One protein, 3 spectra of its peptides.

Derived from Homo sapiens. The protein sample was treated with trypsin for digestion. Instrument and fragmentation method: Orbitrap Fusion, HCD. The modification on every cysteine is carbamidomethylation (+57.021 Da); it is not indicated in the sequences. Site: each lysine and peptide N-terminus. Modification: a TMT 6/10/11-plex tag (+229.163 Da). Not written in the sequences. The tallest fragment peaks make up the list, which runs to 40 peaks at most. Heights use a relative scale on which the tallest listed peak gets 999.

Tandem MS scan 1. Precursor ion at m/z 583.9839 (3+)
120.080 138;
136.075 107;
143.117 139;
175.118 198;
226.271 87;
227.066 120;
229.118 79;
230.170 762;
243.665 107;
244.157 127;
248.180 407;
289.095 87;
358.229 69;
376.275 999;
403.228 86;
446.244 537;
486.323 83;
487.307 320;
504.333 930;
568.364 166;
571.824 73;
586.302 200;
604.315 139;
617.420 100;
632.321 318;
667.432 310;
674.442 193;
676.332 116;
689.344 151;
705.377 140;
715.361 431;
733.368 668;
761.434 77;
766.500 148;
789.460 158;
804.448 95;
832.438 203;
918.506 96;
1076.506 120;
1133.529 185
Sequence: TDWTVEDGLQK (99%)
Labelled peaks:
- VE internal, 229.118
- cleaved tag, 230.170
- y2-17(2+), 244.157
- y1, 376.275
- b2, 446.244
- y2-18, 486.323
- y2-17, 487.307
- y2, 504.333
- y3, 617.420
- b3, 632.321
- y4, 674.442
- a4, 705.377
- b4-18, 715.361
- b4, 733.368
- y5, 789.460
- a5, 804.448
- b5, 832.438
- y6, 918.506
- b7, 1076.506
- b8, 1133.529

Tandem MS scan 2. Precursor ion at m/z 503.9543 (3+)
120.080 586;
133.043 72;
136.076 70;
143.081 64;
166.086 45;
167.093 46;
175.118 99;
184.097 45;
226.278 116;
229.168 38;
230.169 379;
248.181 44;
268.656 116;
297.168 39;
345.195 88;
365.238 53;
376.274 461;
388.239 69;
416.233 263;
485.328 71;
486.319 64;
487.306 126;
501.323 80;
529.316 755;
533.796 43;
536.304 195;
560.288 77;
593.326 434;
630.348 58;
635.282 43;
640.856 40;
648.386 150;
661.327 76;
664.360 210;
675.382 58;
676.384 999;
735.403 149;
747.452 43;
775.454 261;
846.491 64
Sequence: DALFVAAGCK (99%)
Labelled peaks:
- F immonium, 120.080
- C(cam) immonium, 133.043
- AA internal, 143.081
- cleaved tag, 230.169
- y2(2+), 268.656
- y3(2+), 297.168
- b1, 345.195
- y1, 376.274
- a2, 388.239
- b2, 416.233
- a3, 501.323
- b3, 529.316
- y2, 536.304
- y3, 593.326
- a4, 648.386
- y4, 664.360
- b4, 676.384
- y5, 735.403
- a5, 747.452
- b5, 775.454
- b6, 846.491

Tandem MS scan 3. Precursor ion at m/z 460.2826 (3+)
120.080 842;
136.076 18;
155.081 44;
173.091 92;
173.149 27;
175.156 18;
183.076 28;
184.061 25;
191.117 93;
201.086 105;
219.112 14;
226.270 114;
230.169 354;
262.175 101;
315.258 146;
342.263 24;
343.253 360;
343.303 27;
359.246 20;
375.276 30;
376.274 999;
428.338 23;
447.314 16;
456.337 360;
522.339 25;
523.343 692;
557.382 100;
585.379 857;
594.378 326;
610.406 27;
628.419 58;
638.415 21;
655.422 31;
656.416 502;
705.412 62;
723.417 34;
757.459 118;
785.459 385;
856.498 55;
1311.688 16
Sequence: AELLEAFK (95%)
Labelled peaks:
- F immonium, 120.080
- EA-28 internal, 173.091
- EA-18 internal, 183.076
- AF-28 internal, 191.117
- EA internal, 201.086
- AF internal, 219.112
- cleaved tag, 230.169
- y2(2+), 262.175
- y1-17, 359.246
- y1, 376.274
- y2, 523.343
- y3, 594.378
- a4, 628.419
- b4, 656.416
- y4-18, 705.412
- y4, 723.417
- a5, 757.459
- b5, 785.459
- b6, 856.498

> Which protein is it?
BLOC-2 complex member HPS3 (HPS3, Q969F9).

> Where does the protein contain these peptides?
DALFVAAGCK (31-40), AELLEAFK (545-552), TDWTVEDGLQK (591-601).

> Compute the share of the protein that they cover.
3% of the sequence (29 out of 1004 residues).